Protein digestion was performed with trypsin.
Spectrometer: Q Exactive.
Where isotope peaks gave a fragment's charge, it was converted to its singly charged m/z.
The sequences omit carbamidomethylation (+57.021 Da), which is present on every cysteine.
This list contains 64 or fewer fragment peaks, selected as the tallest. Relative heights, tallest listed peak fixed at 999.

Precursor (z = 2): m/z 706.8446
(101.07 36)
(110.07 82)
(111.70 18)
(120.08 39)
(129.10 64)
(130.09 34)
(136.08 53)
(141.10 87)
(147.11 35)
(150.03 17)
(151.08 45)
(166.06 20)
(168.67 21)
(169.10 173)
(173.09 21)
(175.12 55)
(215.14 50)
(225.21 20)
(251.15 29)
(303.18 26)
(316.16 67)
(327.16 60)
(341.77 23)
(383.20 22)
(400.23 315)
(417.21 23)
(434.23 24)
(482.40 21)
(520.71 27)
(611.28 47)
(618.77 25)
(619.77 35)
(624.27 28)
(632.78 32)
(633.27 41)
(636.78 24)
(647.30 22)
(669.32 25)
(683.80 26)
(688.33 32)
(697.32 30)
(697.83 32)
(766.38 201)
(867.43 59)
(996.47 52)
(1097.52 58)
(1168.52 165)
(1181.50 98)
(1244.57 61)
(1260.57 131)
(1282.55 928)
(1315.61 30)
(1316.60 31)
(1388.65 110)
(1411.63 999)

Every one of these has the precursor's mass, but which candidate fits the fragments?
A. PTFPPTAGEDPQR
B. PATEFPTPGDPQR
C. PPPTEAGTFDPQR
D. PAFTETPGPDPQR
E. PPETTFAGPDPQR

D, peptide PAFTETPGPDPQR.

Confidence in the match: confident
Fragment matches: {"y1": 175.12, "y2": 303.18, "y3": 400.23, "y6": 669.32, "y7": 766.38, "y8": 867.43, "y9": 996.47, "y10": 1097.52, "y11": 1244.57, "y12": 1315.61, "b2": 169.10, "b3": 316.16, "b4": 417.21, "b6": 647.30, "y3-NH3": 383.20, "b2-H2O": 151.08, "a2": 141.10, "precursor-H2O^2+": 697.83, "imm Q": 101.07, "imm F": 120.08}